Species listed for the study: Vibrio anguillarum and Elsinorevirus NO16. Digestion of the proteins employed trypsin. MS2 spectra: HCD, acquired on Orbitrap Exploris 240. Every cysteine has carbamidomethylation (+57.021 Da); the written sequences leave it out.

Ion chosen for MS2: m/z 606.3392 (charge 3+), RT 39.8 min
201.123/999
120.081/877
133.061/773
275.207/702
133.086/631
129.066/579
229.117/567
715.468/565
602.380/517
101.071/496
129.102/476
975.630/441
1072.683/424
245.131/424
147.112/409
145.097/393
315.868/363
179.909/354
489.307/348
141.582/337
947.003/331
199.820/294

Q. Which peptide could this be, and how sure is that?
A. AGSVDLDSPFILLVDKK
Est. probability: 0.99

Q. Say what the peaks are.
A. 101.071 -> a(2), 120.081 -> imm F, 129.066 -> b(2), 129.102 -> y(1)-H2O, 147.112 -> y(1), 201.123 -> int DL-CO, 229.117 -> int DL, 245.131 -> int PF, 275.207 -> y(2), 489.307 -> y(4), 602.380 -> y(5), 715.468 -> y(6), 975.630 -> y(8), 1072.683 -> y(9)

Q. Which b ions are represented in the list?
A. b2.

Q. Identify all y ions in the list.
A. y1, y2, y4, y5, y6, y8 and y9.

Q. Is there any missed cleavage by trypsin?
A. Yes, 1; the enzyme did not cut after K16.